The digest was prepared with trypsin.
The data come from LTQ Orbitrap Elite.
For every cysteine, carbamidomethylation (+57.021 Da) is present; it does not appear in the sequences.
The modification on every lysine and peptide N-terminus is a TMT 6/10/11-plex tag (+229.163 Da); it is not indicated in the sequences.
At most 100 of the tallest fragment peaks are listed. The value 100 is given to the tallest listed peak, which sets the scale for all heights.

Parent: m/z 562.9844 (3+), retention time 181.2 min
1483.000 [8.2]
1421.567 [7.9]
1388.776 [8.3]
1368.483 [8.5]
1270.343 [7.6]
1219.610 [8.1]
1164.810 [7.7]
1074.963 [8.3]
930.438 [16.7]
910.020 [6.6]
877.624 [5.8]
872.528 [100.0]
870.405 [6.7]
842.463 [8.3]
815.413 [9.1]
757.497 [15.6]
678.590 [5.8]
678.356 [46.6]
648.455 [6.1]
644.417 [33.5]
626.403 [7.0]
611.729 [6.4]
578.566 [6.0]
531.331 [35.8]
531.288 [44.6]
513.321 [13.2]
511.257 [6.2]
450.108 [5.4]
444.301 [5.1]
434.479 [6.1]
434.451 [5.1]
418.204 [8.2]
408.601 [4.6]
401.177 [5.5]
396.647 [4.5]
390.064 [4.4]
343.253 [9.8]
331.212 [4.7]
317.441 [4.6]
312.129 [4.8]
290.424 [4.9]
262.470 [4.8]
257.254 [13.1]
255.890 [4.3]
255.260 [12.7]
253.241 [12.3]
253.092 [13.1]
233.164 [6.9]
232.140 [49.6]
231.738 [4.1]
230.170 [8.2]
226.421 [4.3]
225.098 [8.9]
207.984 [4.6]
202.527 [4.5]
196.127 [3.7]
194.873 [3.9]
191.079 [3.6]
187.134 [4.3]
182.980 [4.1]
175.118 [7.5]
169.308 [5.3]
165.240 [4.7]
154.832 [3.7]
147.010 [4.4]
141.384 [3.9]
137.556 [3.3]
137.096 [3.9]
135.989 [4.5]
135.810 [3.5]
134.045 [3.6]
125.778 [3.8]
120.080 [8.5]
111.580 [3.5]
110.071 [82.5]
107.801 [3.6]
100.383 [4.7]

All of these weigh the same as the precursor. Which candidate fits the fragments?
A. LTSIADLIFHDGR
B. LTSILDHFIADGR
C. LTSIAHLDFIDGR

Option B. Matched b and y ions: 6 for A, 13 for B and 6 for C.

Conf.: 99%
Annotated peaks: 175.118 (y1+), 232.140 (y2+), 418.204 (y4+), 531.288 (y5+), 678.356 (y6+), 815.413 (y7+), 930.438 (y8+), 343.253 (b1+), 444.301 (b2+), 531.331 (b3+), 644.417 (b4+), 757.497 (b5+), 872.528 (b6+), 401.177 (y4-NH3+), 513.321 (b3-H2O+), 626.403 (b4-H2O+), 225.098 (internal DH-CO), 253.092 (internal DH), 110.071 (immonium H), 120.080 (immonium F), 230.170 (whole tag)